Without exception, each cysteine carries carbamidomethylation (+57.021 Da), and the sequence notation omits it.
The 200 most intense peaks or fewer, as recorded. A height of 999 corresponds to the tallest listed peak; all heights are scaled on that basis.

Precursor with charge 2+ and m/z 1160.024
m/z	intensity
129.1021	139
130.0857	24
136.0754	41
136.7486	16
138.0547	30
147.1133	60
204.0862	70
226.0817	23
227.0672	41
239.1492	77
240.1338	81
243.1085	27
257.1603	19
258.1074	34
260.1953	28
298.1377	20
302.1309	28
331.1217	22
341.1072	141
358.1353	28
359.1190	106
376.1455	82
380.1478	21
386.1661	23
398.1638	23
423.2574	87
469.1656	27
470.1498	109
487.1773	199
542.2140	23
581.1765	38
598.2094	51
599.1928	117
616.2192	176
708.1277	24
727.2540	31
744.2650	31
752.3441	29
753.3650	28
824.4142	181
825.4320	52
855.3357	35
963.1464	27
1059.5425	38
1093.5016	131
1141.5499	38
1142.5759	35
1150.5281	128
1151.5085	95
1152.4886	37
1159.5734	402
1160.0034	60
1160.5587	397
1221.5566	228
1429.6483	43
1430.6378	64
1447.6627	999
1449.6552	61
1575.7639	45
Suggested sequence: [+42.0106]-SDNQEQKPEAGPGDANSEYIK
Posterior probability: 0.99
Intensity explained: 69%; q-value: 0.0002; Organism: Apis mellifera
Marked peaks: 129.1021 = y1-H2O | 130.0857 = y1-NH3 | 136.0754 = Y immonium | 147.1133 = y1 | 227.0672 = b2-H2O | 243.1085 = internal NQ | 257.1603 = internal QK | 258.1074 = internal QE | 260.1953 = y2 | 298.1377 = internal PEA | 331.1217 = a3 | 341.1072 = b3-H2O | 358.1353 = internal DNQ | 359.1190 = b3 | 386.1661 = internal QEQ | 423.2574 = y3 | 469.1656 = b4-H2O | 470.1498 = b4-NH3 | 487.1773 = b4 | 542.2140 = internal PGDANS | 598.2094 = b5-H2O | 599.1928 = b5-NH3 | 616.2192 = b5 | 727.2540 = b6-NH3 | 744.2650 = b6 | 753.3650 = y6 | 824.4142 = y7 | 855.3357 = b7-NH3 | 1093.5016 = y10 | 1150.5281 = y11 | 1151.5085 = precursor-NH3++ | 1152.4886 = b10-NH3 | 1221.5566 = y12 | 1429.6483 = y14-H2O | 1430.6378 = y14-NH3 | 1447.6627 = y14 | 1575.7639 = y15

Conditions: The sample material stems from Apis mellifera. Protein cleavage by trypsin. Spectra were acquired on Q Exactive.